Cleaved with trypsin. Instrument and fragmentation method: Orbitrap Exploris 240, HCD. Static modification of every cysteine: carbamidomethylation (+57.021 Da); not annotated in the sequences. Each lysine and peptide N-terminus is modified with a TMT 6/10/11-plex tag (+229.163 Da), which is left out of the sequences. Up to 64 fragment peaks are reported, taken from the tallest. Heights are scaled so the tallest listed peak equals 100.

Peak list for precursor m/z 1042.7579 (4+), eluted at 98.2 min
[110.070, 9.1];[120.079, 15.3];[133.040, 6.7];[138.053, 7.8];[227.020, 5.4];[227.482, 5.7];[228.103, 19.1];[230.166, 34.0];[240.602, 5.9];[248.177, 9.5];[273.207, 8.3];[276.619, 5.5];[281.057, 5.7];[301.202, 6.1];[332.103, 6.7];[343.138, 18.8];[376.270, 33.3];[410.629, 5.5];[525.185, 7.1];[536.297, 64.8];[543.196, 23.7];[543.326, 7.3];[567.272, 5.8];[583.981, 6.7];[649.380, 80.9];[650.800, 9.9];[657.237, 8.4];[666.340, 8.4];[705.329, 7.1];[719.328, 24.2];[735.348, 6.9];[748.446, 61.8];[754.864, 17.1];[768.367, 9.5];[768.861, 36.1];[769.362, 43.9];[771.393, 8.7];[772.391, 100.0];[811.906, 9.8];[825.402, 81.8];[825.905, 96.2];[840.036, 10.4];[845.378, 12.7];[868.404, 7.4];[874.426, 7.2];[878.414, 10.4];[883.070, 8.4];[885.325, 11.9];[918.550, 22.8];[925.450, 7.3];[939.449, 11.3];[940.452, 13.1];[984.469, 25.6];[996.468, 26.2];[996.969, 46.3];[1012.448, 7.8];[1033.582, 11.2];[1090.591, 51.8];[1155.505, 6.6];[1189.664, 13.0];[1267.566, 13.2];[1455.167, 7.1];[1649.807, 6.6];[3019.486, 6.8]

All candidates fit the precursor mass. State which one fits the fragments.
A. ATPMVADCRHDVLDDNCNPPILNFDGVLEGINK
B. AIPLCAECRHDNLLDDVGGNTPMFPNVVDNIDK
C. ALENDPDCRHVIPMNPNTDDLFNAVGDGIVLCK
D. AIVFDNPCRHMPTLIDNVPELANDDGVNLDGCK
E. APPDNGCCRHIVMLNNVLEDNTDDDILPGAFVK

C - ALENDPDCRHVIPMNPNTDDLFNAVGDGIVLCK. b and y ions matched to peaks: 2 for A, 2 for B, 21 for C, 3 for D and 2 for E.

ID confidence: 99%
Fragment ions:
H immonium: 110.070
F immonium: 120.079
C(cam) immonium: 133.040
intact tag: 230.166
a1: 273.207
b1: 301.202
internal TDD: 332.103
internal PMN: 343.138
y1: 376.270
y2: 536.297
internal PNTDD: 543.196
b3: 543.326
y3: 649.380
b9²⁺: 650.800
b10²⁺: 719.328
y4: 748.446
b11²⁺: 768.861
b11²⁺ M+1: 769.362
b5: 772.391
b12²⁺: 825.402
b12²⁺ M+1: 825.905
b20³⁺: 845.378
b21³⁺: 883.070
y6: 918.550
b14²⁺: 939.449
b7: 984.469
b15²⁺: 996.468
b15²⁺ M+1: 996.969
y7: 1033.582
y8: 1090.591
y9: 1189.664
b20²⁺: 1267.566
b12: 1649.807